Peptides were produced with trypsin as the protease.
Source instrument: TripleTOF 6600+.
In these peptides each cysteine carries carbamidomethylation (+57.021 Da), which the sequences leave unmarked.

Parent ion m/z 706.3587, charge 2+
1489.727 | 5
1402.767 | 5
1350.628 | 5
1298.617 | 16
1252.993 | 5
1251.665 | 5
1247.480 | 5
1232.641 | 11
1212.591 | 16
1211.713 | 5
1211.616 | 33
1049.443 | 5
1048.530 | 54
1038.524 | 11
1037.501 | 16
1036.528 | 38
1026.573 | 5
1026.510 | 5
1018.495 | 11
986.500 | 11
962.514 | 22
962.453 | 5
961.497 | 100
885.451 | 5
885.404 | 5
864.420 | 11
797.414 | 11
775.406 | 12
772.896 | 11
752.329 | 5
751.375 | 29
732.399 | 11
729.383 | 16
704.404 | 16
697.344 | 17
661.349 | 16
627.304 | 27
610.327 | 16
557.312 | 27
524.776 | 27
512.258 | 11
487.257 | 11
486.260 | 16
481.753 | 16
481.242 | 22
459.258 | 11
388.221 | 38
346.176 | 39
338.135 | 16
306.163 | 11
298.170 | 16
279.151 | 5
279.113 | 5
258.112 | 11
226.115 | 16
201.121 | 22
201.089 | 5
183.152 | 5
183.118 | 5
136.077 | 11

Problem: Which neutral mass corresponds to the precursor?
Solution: Taking the proton mass 1.00728 off the m/z and then multiplying by 2 gives 1410.703 Da.

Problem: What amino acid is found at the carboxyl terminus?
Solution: Lysine (K)

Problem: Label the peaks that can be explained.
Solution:
mz,ion
388.22,y4
459.26,y5 +A
751.38,y7 +YE
961.50,y9 +PL
1048.53,y10 +S
524.78,y10++
1211.62,y11 +Y
1298.62,y12 +S
201.12,b2 +LS
661.35,b6
346.18,b3-H2O
697.34,precursor-H2O++
201.09,internal-EA
338.14,internal-SYS
136.08,Y immonium

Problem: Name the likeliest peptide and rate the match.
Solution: LSYSPLYEAPGSK (0.99)

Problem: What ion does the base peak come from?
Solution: The signal at m/z 961.497 corresponds to y9, namely the last 9 residues (PLYEAPGSK), charge 1+.